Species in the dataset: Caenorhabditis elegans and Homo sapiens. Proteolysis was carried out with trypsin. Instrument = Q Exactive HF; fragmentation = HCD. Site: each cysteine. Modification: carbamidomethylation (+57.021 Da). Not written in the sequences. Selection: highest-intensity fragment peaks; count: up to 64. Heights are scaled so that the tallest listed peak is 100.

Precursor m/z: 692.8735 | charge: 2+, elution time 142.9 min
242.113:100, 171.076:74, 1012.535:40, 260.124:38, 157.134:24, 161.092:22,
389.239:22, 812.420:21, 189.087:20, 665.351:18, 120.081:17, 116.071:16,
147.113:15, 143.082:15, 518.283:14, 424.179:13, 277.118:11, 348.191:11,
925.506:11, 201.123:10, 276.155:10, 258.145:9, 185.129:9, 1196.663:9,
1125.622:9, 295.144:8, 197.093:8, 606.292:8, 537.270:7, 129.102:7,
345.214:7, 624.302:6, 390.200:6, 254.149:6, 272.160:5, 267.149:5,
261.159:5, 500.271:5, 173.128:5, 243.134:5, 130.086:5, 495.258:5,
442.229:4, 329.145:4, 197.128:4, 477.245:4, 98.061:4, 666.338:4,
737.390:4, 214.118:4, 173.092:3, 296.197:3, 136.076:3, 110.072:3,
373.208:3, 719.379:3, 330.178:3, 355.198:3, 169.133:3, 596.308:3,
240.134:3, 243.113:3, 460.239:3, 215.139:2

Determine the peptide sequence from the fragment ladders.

A precursor at m/z 692.8735 with charge 2+ means a neutral mass of 1383.732 Da.

y-ion ladder, read starting at the C-terminus, from H2O plus a proton (19.018):
y1 147.113: +128.095 = K
y2 276.155: +129.042 = E
y3 389.239: +113.084 = L/I
y4 518.283: +129.044 = E
y5 665.351: +147.068 = F
y6 812.420: +147.069 = F
y7 925.506: +113.086 = L/I
y8 1012.535: +87.029 = S
y9 1125.622: +113.087 = L/I
y10 1196.663: +71.041 = A
From the final y ion to the whole peptide (MH+): 188.08 = a gap that fits G + M, or S + T (order open)

b ions in order from the N-terminus, measured from a proton (1.007):
b2 189.087: +188.080 = a gap that fits G + M, or S + T (order open)
b3 260.124: +71.037 = A
b4 373.208: +113.084 = L/I
b5 460.239: +87.031 = S

These steps get as far as <188.080>ALSLFFELEK, leaving the gaps open. Each L may be isoleucine.

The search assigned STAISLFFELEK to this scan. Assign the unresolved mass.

188.080 = ST (calculated 188.080)
The whole peptide comes to 1383.729 Da, against 1383.732 measured.

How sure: 99%
Fragment annotation:
120.08	imm F
129.10	y1-18
130.09	y1-17
147.11	y1
157.13	internal AI-28
161.09	a2
171.08	b2-18
173.09	internal TA
173.13	internal IS-28
185.13	internal AI
189.09	b2
201.12	internal IS
215.14	internal EL-28
242.11	b3-18
243.13	internal EL
254.15	internal AIS-18
258.15	y2-18
260.12	b3
261.16	internal LF
267.15	internal FF-28
272.16	internal AIS
276.16	y2
277.12	internal FE
295.14	internal FF
330.18	internal SLF-18
345.21	a4
348.19	internal SLF
355.20	b4-18
373.21	b4
389.24	y3
390.20	internal FEL
442.23	b5-18
460.24	b5
495.26	internal SLFF
500.27	y4-18
518.28	y4
537.27	internal LFFE
665.35	y5
812.42	y6
925.51	y7
1012.54	y8
1125.62	y9
1196.66	y10